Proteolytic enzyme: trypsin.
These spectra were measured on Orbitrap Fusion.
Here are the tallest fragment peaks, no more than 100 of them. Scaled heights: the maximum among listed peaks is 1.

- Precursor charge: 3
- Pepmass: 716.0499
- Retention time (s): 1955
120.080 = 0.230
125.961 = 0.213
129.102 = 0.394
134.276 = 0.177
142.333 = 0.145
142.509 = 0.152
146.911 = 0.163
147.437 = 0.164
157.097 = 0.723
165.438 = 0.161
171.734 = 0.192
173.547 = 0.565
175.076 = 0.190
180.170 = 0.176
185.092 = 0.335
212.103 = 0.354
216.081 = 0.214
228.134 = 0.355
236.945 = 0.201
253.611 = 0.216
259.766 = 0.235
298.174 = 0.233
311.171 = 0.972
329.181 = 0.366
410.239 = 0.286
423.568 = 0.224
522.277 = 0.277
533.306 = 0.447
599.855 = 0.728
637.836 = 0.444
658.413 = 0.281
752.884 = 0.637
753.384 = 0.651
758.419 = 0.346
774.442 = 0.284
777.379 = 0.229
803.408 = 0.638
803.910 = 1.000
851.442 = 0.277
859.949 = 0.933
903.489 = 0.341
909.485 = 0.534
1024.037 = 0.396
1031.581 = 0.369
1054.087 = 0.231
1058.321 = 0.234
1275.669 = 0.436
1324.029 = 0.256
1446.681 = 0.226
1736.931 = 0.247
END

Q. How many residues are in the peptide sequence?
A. 21 residues.

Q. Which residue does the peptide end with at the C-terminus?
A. Arginine, i.e. R.

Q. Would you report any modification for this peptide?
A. No, none.

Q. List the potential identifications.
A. VGATVLTTEGGEKEQITSGLR
Probability correct: 0.99

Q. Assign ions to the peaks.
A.
* 533.306 = y5
* 774.442 = y7
* 903.489 = y8
* 1031.581 = y9
* 637.836 = y12^2
* 752.884 = y14^2
* 803.408 = y15^2
* 859.949 = y16^2
* 909.485 = y17^2
* 1024.037 = y20^2
* 157.097 = b2
* 228.134 = b3
* 329.181 = b4
* 851.442 = y16-NH3^2
* 311.171 = b4-H2O
* 410.239 = b5-H2O
* 129.102 = a2
* 753.384 = y14^2 iso1
* 803.910 = y15^2 iso1